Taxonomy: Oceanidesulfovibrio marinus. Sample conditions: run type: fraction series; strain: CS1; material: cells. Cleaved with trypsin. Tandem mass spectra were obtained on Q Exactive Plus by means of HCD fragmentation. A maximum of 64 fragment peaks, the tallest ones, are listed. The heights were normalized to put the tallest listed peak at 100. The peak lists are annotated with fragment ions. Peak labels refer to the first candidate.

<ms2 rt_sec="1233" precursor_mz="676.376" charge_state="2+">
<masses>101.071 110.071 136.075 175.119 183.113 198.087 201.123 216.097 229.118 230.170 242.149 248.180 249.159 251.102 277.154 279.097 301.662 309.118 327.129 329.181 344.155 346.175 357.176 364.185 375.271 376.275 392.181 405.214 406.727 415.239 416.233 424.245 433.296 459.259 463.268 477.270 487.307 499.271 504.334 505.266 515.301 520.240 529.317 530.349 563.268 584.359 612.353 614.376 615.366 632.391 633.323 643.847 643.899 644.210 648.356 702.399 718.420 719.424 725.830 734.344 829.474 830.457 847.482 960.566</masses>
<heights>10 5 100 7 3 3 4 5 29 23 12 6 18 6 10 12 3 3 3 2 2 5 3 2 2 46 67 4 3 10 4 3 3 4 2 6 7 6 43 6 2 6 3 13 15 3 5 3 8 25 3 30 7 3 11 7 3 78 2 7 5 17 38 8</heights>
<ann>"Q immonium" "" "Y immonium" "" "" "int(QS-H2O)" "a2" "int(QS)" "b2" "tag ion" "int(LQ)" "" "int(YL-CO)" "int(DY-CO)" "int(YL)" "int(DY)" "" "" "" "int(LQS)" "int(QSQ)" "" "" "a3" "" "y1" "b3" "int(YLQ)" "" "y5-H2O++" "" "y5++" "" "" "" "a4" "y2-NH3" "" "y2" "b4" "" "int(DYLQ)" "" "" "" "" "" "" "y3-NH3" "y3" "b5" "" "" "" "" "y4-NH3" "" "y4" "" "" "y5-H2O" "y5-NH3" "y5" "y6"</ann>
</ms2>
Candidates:
  IDYLQSQQK[+229.1629] (confidence 99%)
PTMs: a TMT 6/10/11-plex tag on K9 | Molecular formula: C57[13C]4H99N14[15N]O19 | Bonds covered: 7 of 8 | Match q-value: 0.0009 | Order not shown by the fragments: I1-D2